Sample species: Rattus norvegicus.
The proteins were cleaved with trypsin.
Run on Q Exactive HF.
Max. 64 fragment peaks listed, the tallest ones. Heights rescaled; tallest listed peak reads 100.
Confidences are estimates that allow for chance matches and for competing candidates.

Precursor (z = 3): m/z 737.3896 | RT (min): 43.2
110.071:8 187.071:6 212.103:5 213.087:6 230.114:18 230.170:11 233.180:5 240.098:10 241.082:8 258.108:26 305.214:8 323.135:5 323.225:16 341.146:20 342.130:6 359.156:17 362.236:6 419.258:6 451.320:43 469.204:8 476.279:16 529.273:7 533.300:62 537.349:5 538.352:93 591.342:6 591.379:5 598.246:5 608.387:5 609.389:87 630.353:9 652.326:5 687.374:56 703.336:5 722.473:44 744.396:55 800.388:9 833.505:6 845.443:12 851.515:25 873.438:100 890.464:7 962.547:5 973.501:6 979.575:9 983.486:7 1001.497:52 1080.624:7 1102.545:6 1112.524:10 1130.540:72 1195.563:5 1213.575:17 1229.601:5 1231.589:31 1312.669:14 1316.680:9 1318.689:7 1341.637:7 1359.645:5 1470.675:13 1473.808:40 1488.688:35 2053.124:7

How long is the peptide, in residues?
Length: 17 residues.

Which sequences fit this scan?
(tmtpro)-GGGGPGGEQETQELASK(tmtpro), probability 0.99

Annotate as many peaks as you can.
187.07 (internal-GE) | 212.10 (internal-GGP) | 230.11 (internal-TQ) | 240.10 (internal-EQ-H2O) | 258.11 (internal-EQ) | 305.21 (whole tag) | 341.15 (internal-PGGE) | 359.16 (internal-QET) | 362.24 (b1) | 419.26 (b2) | 451.32 (y1) | 469.20 (internal-PGGEQ) | 476.28 (b3) | 533.30 (b4) | 538.35 (y2) | 591.38 (y3-H2O) | 598.25 (internal-PGGEQE) | 609.39 (y3) | 630.35 (b5) | 687.37 (b6) | 722.47 (y4) | 744.40 (b7) | 833.51 (y5-H2O) | 845.44 (a8) | 851.52 (y5) | 873.44 (b8) | 962.55 (y6-NH3) | 973.50 (a9) | 979.58 (y6) | 983.49 (b9-H2O) | 1001.50 (b9) | 1080.62 (y7) | 1102.55 (a10) | 1112.52 (b10-H2O) | 1130.54 (b10) | 1213.58 (b11-H2O) | 1231.59 (b11) | 1341.64 (b12-H2O) | 1359.65 (b12) | 1470.68 (b13-H2O) | 1488.69 (b13)

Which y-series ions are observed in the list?
y1, y2, y3, y4, y5, y6 and y7.

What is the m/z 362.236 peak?
For m/z 362.236, the assignment is b1: the first residue (G), charge 1+.

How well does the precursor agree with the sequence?
Theoretical m/z = 737.3897, thus error = -0.1 ppm.